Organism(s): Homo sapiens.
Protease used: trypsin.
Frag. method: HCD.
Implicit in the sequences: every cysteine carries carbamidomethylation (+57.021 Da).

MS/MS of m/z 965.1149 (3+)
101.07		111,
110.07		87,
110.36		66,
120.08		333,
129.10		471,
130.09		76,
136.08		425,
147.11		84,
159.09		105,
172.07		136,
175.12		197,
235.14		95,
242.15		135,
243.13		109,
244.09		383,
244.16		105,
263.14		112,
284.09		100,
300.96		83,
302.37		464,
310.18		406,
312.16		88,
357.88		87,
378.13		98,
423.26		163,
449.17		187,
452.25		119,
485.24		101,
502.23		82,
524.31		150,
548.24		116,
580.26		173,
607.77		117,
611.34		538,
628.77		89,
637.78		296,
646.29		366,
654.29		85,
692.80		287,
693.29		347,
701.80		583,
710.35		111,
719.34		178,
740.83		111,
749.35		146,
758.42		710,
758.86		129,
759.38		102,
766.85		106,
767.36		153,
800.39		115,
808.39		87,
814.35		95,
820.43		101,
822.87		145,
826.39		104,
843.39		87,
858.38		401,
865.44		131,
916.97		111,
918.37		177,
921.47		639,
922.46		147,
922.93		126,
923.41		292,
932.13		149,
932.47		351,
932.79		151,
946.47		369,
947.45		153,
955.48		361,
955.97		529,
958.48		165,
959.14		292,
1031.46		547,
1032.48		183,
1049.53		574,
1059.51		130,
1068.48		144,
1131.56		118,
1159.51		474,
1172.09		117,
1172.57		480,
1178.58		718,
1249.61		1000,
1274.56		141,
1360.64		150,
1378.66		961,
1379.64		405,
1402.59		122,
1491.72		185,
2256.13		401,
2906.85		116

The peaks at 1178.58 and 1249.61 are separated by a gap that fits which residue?
Measured gap 71.03 versus residue mass 71.04: a match to alanine (A).

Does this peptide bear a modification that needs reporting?
Yes, the peptide carries oxidation on M6.

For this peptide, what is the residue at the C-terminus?
K (lysine).

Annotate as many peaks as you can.
147.11  y1 +K
310.18  y2 +Y
423.26  y3 +L
524.31  y4 +T
611.34  y5 +S
758.42  y6 +F
921.47  y7 +Y
1049.53  y8 +Q
1178.58  y9 +E
1249.61  y10 +A
1378.66  y11 +E
1491.72  y12 +L
172.07  b2 +GN
918.37  b8
1031.46  b9 +L
1159.51  b10 +Q
580.26  b10^2
1274.56  b11 +D
637.78  b11^2
1402.59  b12 +Q
701.80  b12^2
822.87  b14^2 +LE
858.38  b15^2 +A
1068.48  b18^2 +EQY
129.10  y1-H2O
130.09  y1-NH3
1360.64  y11-H2O
922.93  y15-H2O^2
284.09  b3-NH3
628.77  b11-H2O^2
692.80  b12-H2O^2
693.29  b12-NH3^2
749.35  b13-H2O^2
814.35  b14-NH3^2
242.15  int. LQ
243.13  int. EL
244.09  int. NE
485.24  int. LQDQ
101.07  Q immonium
120.08  F immonium
136.08  Y immonium

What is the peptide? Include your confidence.
GNEGQM[Oxidation]RELQDQLEAEQYFSTLYK [99%]

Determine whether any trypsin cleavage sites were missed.
Number missed: 1, directly after R7.

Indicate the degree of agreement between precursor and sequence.
That is an error of -0.3 ppm, since the calculated m/z is 965.1151.

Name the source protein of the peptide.
Rho-associated protein kinase 1 (ROCK1, Q13464), residues 834 to 857.